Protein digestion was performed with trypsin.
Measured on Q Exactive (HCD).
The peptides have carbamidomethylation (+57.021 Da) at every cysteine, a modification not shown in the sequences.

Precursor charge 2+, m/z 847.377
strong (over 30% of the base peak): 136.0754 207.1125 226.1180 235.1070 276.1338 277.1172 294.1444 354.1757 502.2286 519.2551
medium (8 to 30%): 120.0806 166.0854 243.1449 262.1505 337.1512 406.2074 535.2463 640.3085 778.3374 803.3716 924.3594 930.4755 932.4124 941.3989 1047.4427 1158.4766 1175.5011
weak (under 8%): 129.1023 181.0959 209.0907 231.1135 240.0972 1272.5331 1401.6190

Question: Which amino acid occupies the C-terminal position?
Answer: That is phenylalanine (F).

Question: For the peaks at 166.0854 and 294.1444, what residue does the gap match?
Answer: The separation is 128.0590, consistent with glutamine (Q) at residue mass 128.0586.

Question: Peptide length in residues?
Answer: Residues: 12.

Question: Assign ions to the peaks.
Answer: {"immonium F": 120.0806, "immonium Y": 136.0754, "y1": 166.0854, "a2": 207.1125, "internal-QP": 226.1180, "b2": 235.1070, "y2-H2O": 276.1338, "y2-NH3": 277.1172, "y2": 294.1444, "internal-QPQ": 354.1757, "internal-YK(+114.04)": 406.2074, "y4-NH3": 502.2286, "y4": 519.2551, "internal-K(+114.04)YE": 535.2463, "b4": 640.3085, "b5": 803.3716, "b6": 932.4124, "b7": 1047.4427, "b8-NH3": 1158.4766, "b8": 1175.5011}

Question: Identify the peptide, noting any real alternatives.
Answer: YAYK(+114.04)YEDQPQQF
Estimated confidence: confident

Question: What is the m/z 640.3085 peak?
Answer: Peak at m/z 640.3085, assigned b4: the first 4 residues (YAYK), charge 1+.